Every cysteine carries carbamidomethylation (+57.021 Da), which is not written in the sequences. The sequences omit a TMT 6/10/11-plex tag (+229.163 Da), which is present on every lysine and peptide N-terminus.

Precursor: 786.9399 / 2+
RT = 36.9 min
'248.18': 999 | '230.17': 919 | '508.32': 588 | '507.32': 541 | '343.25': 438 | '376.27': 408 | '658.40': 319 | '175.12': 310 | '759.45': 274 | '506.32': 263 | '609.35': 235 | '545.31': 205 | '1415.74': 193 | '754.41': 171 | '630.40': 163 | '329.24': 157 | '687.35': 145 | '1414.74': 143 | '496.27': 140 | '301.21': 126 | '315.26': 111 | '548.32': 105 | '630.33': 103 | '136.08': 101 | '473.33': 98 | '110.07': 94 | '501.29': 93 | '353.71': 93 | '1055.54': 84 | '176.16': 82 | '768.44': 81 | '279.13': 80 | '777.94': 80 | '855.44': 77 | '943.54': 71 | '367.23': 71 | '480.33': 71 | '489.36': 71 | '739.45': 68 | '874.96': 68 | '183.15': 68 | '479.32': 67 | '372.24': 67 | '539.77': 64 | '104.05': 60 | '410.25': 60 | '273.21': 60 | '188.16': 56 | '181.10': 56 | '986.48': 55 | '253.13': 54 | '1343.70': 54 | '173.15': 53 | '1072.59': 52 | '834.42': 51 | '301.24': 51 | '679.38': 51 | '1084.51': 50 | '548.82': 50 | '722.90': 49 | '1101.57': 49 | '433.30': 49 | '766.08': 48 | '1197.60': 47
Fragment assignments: 376.27 = y1 | 489.36 = y2 | 739.45 = y4 | 943.54 = y6 | 1072.59 = y7 | 301.21 = b1 | 372.24 = b2 | 501.29 = b3 | 630.33 = b4 | 687.35 = b5 | 834.42 = b6 | 1084.51 = b8 | 1197.60 = b9 | 273.21 = a1 | 777.94 = parent-H2O²⁺ | 136.08 = Imm-Y | 230.17 = whole tag
Interpretation: AAEEGFSYLK
Posterior probability: 0.99
Competing matches: nothing close
PTMs: only the fixed ones | Elemental formula: C67[13C]8H115N13[15N]2O21 | Calculated monoisotopic mass: 1571.8601 Da | Cleavages seen: 8 of 9 | Protein: Iron-sulfur cluster carrier protein (DQK91_17290, A0A6P1ZEL3) | Order taken from the database: S7-Y8

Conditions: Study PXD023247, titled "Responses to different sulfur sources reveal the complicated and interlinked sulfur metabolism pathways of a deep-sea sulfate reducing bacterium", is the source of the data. The sample analysed here came from Oceanidesulfovibrio marinus. Sample conditions: run type: fraction series; strain: CS1; material: cells. The proteins had been digested by trypsin. The fragmentation method was HCD, and the measurements were made on Q Exactive Plus.